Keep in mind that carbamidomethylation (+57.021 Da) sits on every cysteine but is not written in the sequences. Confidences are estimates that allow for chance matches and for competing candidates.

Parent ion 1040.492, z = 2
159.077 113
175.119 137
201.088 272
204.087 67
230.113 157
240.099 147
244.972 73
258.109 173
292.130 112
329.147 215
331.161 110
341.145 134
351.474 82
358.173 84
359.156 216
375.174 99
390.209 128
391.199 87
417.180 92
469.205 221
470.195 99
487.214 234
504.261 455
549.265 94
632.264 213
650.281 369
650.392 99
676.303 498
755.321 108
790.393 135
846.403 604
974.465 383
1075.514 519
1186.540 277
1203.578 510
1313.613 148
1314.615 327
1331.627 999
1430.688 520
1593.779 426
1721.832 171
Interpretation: SAAEQYVQQTQGLGDNSGAR
Posterior probability: 99%
Close rivals: none in contention
Elemental formula: C84H134N28O34
Share of listed intensity explained: 91%
Backbone bonds with an ion: 14 of 19
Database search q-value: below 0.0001
Residues whose order the peaks leave open: S1-A2, G12-L13, G14-D15, S17-A19
Peak identities: 1331.627 y13 | 846.403 y9 | 1430.688 y14 | 1075.514 y11 | 1203.578 y12 | 676.303 y7 | 504.261 y5 | 1593.779 y15 | 974.465 y10 | 650.281 b6 | 1314.615 y13-NH3 | 1186.540 y12-NH3 | 201.088 internal AE | 487.214 b5 | 469.205 b5-H2O | 359.156 b4 | 329.147 internal AEQ | 632.264 b6-H2O | 258.109 internal EQ | 1721.832 y16 | 230.113 b3 | 1313.613 y13-H2O | 240.099 internal EQ-H2O | 175.119 y1 | 341.145 b4-H2O | 390.209 y4 | 159.077 b2 | 292.130 internal QY | 331.161 a4 | 470.195 b5-NH3 | 391.199 internal QYV | 358.173 internal QQT

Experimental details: The peptides come from proteins digested with trypsin. Fragmentation method: HCD.